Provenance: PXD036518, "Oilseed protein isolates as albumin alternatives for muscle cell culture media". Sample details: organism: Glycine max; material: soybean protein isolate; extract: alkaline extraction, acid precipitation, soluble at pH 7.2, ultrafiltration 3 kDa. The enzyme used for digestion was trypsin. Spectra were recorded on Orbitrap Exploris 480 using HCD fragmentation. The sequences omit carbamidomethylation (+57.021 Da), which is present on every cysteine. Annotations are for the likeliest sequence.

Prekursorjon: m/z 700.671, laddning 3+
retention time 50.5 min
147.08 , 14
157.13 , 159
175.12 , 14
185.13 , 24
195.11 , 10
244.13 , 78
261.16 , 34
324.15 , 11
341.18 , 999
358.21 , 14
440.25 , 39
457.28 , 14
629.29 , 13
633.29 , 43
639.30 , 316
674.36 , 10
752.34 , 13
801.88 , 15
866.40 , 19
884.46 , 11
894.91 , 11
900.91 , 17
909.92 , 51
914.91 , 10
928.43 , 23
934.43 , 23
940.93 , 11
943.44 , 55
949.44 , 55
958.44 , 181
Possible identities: no confident match
Neutral mass: 2098.991 Da